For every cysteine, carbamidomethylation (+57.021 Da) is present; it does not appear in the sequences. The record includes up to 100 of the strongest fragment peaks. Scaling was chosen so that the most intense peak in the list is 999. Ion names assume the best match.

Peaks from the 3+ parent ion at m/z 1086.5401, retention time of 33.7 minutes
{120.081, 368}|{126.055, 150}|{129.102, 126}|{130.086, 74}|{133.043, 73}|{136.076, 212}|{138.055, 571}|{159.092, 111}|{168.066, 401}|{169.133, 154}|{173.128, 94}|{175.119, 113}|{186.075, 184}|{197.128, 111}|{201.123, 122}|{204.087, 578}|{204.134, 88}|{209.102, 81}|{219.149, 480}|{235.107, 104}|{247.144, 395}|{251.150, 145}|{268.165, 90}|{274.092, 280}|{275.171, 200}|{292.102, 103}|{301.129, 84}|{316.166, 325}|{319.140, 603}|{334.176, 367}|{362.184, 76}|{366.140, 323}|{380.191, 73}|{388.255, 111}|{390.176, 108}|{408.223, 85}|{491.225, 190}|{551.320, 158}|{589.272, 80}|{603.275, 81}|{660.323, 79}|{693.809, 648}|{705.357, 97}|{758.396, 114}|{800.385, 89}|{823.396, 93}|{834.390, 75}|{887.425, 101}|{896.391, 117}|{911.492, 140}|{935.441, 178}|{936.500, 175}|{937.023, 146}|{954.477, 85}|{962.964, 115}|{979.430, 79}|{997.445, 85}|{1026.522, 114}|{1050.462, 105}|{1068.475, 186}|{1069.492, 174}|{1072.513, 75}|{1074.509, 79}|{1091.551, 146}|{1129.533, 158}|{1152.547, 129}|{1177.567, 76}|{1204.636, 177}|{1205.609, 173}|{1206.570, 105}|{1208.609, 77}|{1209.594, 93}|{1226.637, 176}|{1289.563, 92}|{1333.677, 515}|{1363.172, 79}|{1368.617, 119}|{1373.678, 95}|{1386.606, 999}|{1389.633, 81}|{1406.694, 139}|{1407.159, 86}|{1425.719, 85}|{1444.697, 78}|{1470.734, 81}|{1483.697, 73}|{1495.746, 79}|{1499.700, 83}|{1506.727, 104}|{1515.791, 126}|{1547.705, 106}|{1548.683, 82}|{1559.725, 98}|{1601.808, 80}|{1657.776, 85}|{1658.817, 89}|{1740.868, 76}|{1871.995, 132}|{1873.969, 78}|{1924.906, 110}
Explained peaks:
y12	1386.606
y12^2+	693.809
y2	319.140
b12	1333.677
a2	219.149
b2	247.144
imm F	120.081
b3	334.176
b3-H2O	316.166
imm Y	136.076
y4	491.225
y8	935.441
b11	1204.636
b18^2+	936.500
y10	1129.533
internal PV-CO	169.133
b10	1091.551
internal IH	251.150
b18	1871.995
y21^2+	1152.547
internal SL	201.123
y12-H2O	1368.617
y18^2+	962.964
internal PV	197.128
y18	1924.906
y3	390.176
internal FS	235.107
y6	705.357
internal SL-CO	173.128
b8-H2O	823.396
y11	1289.563
internal PVA	268.165
y15	1657.776
b27-H2O^2+	1425.719
y2-H2O	301.129
y13	1499.700
internal AH	209.102
b17-H2O	1740.868
internal HLE-H2O	362.184
y9	1072.513
y7	834.390
internal HLE	380.191
imm C(cam)	133.043
Best hit: VFSLSGSYIHLEPVAGTLPCGHTETITAHY, confident, 99%
PTMs: only the fixed ones | Monoisotopic mass: 3256.5863 Da | Precursor error: +3.7 ppm | Protein match: Pregnancy zone protein (PZP, P20742) | Position in protein: 447-476 | Protein's organism: Homo sapiens

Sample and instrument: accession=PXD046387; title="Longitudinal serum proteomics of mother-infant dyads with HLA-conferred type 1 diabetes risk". organism=Homo sapiens. Serum diluted in 8 M urea, reduced (DTT), alkylated (IAA), trypsin digested, SepPak desalted; 500 ng on EASY-nLC 1200 with 40 cm C18 column, Q Exactive HF, data-dependent top-15 HCD. Conditions of this sample: material: serum; clinical group: HLA-conferred type 1 diabetes risk; time: time of delivery. The sample was digested using trypsin. Recorded with HCD fragmentation (instrument: Q Exactive HF).